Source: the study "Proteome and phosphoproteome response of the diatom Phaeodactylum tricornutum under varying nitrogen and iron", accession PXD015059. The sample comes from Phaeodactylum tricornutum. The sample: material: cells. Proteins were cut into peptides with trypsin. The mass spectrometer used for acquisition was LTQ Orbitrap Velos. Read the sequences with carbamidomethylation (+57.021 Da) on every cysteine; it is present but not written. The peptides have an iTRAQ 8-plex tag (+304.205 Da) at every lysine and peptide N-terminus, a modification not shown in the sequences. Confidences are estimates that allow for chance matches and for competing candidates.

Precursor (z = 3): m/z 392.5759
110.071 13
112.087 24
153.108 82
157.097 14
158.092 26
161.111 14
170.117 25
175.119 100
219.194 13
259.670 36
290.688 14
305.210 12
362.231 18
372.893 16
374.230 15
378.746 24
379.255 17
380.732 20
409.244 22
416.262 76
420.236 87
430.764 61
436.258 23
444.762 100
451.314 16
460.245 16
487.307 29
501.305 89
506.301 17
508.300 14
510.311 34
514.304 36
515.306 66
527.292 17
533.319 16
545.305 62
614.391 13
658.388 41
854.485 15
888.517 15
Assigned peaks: {"imm(R-NH3)": 112.087, "y1-NH3": 158.092, "y1": 175.119, "b2++": 259.670, "tag ion": 305.210, "b1": 362.231, "b4++": 380.732, "b5++": 409.244, "y4": 416.262, "b6-NH3++": 436.258, "b6++": 444.762, "b7++": 501.305, "y5-H2O": 527.292, "y5": 545.305, "b3-NH3": 614.391, "y6": 658.388, "b6": 888.517}
Peptide call: GRIEGALR
Probability correct: 0.99
Competing matches: none
Formula: C43[13C]7H90N17[15N]O14; Calculated monoisotopic mass: 1174.7089 Da; Precursor error: -2.6 ppm; Backbone bonds with an ion: 7 of 7; Protein: Thioredoxin y (Trx-y, B5Y525); Location: 150-157; Species: Phaeodactylum tricornutum; Observed mass: 1174.706 Da; Order not fixed by the main ion series: none